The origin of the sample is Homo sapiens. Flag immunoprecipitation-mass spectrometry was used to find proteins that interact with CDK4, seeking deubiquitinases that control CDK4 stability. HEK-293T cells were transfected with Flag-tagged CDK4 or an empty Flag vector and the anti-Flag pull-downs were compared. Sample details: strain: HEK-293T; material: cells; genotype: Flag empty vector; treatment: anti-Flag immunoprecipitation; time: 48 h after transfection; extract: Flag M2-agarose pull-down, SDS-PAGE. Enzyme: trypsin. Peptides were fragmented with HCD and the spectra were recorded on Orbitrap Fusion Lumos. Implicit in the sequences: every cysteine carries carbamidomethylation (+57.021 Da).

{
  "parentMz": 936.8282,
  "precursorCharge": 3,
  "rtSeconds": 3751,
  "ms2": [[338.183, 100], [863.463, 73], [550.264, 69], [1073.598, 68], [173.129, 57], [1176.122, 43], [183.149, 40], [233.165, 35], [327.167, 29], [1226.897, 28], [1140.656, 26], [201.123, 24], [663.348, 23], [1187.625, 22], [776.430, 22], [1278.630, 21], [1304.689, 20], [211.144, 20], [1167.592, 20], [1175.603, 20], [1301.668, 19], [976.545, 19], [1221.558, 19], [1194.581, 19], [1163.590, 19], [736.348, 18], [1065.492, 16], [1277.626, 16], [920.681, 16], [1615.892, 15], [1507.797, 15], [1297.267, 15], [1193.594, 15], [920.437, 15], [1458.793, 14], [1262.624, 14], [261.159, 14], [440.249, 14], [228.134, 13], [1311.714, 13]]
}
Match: SIGSLPCLEHVSLLN(deam)NPLSIIPDYR
Estimated probability: 0.30
Lower-ranked matches: SIGSLPCLEHVSLLNNPLSIIPDYR isolated at M+1 [0.15]
The extra dalton could be deamidation or an isotope peak.
Precursor neutral mass: 2807.463 Da
Interpreted peaks, assuming the first:
173.129 a2
183.149 LP-CO internal
201.123 b2
211.144 LP internal
327.167 b4-H2O
338.183 y2
440.249 b5-H2O
550.264 y4
663.348 y5
736.348 PCLEHV internal
776.430 y6
863.463 y7
976.545 y8
1073.598 y9
1167.592 y20-NH3^2
1175.603 b11-H2O
1176.122 y20^2
1187.625 y10
1193.594 b11
1262.624 b12-H2O
1304.689 y23^2
1615.892 y14